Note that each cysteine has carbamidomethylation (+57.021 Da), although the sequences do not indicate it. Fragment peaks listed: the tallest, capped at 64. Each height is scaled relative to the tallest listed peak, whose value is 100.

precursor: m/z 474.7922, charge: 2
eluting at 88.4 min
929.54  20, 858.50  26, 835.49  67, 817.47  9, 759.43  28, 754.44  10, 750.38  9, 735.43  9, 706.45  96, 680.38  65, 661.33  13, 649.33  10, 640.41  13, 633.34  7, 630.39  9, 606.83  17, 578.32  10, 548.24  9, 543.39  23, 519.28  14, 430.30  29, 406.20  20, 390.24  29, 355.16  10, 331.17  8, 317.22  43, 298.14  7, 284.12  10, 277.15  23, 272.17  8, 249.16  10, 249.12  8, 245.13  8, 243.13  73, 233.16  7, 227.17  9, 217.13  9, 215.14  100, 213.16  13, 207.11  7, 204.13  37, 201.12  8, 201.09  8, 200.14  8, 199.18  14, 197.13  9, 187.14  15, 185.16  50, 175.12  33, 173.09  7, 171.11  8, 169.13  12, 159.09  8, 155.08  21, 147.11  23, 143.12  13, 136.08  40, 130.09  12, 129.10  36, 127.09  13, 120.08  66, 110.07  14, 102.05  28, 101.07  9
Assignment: IEYLLIGK (almost certain)
Elemental formula: C46H77N9O12; Precursor error: +0.7 ppm; Backbone bonds with an ion: 7 of 7; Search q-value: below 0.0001; Order not fixed by the main ion series: none
Peak assignments: {"147.11": "y1", "204.13": "y2", "317.22": "y3", "430.30": "y4", "543.39": "y5", "706.45": "y6", "835.49": "y7", "243.13": "b2", "406.20": "b3", "519.28": "b4", "129.10": "y1-H2O", "130.09": "y1-NH3", "215.14": "a2", "143.12": "internal IG-CO", "171.11": "internal IG", "199.18": "internal LL-CO", "227.17": "internal LL", "249.16": "internal YL-CO", "277.15": "internal YL", "390.24": "internal YLL", "102.05": "imm E", "136.08": "imm Y"}
Probably mixed in: VLGPEAVEDLVKR [z=3] - y1 175.12, b2 213.16, y5 630.39, y6 759.43, y7 858.50, y8 929.54

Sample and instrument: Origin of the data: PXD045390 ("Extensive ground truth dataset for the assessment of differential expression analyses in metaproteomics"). Protein cleavage by trypsin. The spectra come from Orbitrap Exploris 480, and fragmentation was by HCD.